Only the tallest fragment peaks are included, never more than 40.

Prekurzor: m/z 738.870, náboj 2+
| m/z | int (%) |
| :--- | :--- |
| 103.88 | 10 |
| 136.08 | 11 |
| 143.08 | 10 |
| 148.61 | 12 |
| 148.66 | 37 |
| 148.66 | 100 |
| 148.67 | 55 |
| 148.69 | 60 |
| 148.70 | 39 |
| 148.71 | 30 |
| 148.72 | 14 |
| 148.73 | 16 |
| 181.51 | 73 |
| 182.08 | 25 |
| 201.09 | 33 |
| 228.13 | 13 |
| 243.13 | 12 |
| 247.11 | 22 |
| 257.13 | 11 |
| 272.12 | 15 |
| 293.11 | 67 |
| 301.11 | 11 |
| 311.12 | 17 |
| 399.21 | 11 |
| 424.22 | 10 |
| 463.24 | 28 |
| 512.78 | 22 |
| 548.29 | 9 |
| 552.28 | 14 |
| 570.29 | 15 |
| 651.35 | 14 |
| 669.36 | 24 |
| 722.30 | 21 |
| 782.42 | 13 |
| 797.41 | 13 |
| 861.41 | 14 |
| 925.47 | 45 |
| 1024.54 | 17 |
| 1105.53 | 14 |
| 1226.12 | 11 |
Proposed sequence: ELAQQVQQVAAEY
Certainty: high, 99%
Modifications: none; Intensity explained: 30%; Cleavages seen: 8 of 12; Protein match: Probable ATP-dependent RNA helicase DDX5 (DDX5, P17844); Protein positions: 178-190; Observed mass: 1475.725 Da; Specificity: one end was not made by the enzyme
Peak labels: 182.08 (y1), 311.12 (y2), 243.13 (b2), 570.29 (b5), 669.36 (b6), 797.41 (b7), 925.47 (b8), 1024.54 (b9), 293.11 (y2-H2O), 424.22 (b4-H2O), 552.28 (b5-H2O), 651.35 (b6-H2O), 272.12 (internal AAE), 136.08 (imm. Y)

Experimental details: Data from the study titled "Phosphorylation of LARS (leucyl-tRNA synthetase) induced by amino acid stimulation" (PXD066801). This one is from Homo sapiens. Sample conditions: strain: HEK293T; material: cells; genotype: overexpression of FLAG-tagged LARS; extract: anti-FLAG affinity purification, in-gel digest of LARS band. Digestion of the proteins employed trypsin. For these measurements the instrument was Orbitrap Eclipse.